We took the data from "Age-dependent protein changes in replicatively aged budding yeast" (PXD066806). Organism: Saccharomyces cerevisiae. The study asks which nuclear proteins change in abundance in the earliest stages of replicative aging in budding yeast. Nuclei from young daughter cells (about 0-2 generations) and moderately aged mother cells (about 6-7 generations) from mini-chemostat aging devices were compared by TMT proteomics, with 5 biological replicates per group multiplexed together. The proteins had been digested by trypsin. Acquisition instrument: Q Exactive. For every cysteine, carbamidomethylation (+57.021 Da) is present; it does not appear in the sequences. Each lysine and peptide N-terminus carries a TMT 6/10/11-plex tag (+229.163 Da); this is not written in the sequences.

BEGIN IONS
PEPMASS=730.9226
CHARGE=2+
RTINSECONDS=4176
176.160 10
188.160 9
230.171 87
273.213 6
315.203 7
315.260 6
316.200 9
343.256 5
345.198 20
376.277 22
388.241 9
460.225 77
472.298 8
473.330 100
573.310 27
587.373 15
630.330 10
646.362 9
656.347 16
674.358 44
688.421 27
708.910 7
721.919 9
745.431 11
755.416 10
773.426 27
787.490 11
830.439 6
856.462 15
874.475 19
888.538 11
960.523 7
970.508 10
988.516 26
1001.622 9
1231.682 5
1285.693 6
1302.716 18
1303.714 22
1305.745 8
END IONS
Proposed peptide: DDLTVTNPK (0.99)
Chemical formula: C58[13C]8H111N13[15N]2O21
Theoretical neutral mass: 1459.8288 Da
Precursor mass error: +1.3 ppm
Backbone bonds with an ion: 8 of 8
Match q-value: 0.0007
Protein match: Enolase 1 (ENO1, P00924)
Observed mass: 1459.831 Da
Order not fixed by the main ion series: none
Peak labels: 230.171 whole tag, 345.198 b1, 376.277 y1, 460.225 b2, 473.330 y2, 573.310 b3, 587.373 y3, 646.362 a4, 656.347 b4-H2O, 674.358 b4, 688.421 y4, 721.919 prec-H2O(2+), 745.431 a5, 755.416 b5-H2O, 773.426 b5, 787.490 y5, 856.462 b6-H2O, 874.475 b6, 888.538 y6, 960.523 a7, 970.508 b7-H2O, 988.516 b7, 1001.622 y7